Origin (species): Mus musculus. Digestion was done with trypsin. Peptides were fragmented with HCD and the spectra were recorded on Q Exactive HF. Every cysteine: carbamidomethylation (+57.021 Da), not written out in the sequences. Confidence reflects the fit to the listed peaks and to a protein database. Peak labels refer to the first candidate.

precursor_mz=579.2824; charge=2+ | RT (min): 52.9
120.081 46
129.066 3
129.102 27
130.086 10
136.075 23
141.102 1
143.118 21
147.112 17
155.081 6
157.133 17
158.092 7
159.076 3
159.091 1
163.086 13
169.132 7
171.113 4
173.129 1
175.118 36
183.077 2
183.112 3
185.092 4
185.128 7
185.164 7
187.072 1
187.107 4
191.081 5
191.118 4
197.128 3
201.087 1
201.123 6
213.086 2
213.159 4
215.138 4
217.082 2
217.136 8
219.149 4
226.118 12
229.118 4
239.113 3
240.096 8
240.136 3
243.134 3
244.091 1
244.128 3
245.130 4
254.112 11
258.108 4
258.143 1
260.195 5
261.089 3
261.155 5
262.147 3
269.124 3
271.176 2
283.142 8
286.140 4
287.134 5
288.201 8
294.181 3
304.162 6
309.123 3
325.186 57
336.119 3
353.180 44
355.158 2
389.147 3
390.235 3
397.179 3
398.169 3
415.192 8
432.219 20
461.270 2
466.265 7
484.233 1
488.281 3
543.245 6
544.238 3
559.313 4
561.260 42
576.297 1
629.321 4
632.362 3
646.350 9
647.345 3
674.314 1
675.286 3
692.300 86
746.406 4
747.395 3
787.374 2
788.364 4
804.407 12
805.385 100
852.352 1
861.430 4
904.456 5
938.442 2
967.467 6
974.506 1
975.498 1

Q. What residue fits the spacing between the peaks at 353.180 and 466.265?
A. It works out to 113.085, which fits leucine or isoleucine (L/I) (residue mass 113.084).

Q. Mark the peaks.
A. 143.118 (int AV-CO), 155.081 (a2+), 158.092 (y1-NH3+), 171.113 (int AV), 175.118 (y1+), 183.077 (b2+), 185.164 (int VL-CO), 213.159 (int VL), 217.136 (int LM-CO), 226.118 (a3+), 240.096 (int EQ-H2O), 245.130 (int LM), 254.112 (b3+), 258.108 (int EQ), 261.089 (int ME), 287.134 (y2-NH3+), 304.162 (y2+), 325.186 (a4+), 353.180 (b4+), 389.147 (int MEQ), 415.192 (y3-NH3+), 432.219 (y3+), 466.265 (b5+), 543.245 (y4-H2O+), 544.238 (y4-NH3+), 561.260 (y4+), 692.300 (y5+), 787.374 (y6-H2O+), 788.364 (y6-NH3+), 805.385 (y6+), 904.456 (y7+), 975.498 (y8+)

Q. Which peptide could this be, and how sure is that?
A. [Gln->pyro-Glu]-QAAVLMEQER
P(correct): 99%